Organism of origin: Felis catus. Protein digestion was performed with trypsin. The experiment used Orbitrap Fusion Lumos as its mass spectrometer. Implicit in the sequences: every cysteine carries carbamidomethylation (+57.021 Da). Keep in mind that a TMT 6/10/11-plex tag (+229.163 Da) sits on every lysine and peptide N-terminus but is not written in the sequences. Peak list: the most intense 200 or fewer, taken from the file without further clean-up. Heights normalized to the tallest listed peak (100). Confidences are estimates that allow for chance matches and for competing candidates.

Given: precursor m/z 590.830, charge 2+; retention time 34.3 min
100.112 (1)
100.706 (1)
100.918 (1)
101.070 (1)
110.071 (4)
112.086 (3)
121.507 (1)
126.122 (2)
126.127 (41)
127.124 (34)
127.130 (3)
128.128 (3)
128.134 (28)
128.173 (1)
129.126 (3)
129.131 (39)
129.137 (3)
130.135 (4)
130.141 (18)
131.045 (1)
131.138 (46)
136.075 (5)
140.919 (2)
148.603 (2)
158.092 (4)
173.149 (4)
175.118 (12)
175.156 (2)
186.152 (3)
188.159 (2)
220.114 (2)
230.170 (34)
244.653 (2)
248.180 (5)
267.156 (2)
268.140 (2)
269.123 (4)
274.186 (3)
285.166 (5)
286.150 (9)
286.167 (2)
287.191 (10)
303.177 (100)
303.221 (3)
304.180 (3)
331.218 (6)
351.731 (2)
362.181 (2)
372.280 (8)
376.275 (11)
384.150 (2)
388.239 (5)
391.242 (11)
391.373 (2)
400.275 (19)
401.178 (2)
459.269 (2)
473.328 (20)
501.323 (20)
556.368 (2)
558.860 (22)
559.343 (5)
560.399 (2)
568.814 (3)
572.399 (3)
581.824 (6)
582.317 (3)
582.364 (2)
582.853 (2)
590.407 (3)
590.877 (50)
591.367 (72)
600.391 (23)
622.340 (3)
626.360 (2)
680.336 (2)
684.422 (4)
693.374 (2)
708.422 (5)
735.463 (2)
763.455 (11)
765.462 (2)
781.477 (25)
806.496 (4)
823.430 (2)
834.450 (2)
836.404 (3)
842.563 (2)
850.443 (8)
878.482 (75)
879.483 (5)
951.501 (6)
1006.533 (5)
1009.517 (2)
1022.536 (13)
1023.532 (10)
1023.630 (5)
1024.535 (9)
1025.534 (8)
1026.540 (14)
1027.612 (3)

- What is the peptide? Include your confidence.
  TGLVYDQR [very strong, 99%]

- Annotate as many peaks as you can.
  101.070,Imm-Q
112.086,Imm-R-NH3
126.122,reporter
126.127,reporter
127.124,reporter
127.130,reporter
128.128,reporter
128.134,reporter
129.126,reporter
129.131,reporter
129.137,reporter
130.135,reporter
130.141,reporter
131.138,reporter
136.075,Imm-Y
158.092,y1-NH3
175.118,y1
230.170,cleaved tag
285.166,y2-H2O
286.150,y2-NH3
303.177,y2
303.221,a1
304.180,y2 isotope
331.218,b1
388.239,b2
401.178,y3-NH3
473.328,a3
501.323,b3
572.399,a4
581.824,precursor-H2O++
582.317,precursor-NH3++
600.391,b4
680.336,y5
735.463,a5
763.455,b5
850.443,y7
878.482,b6
879.483,b6 isotope
1006.533,b7

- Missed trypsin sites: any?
  It has none.

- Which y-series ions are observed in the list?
  y1, y2, y5 and y7.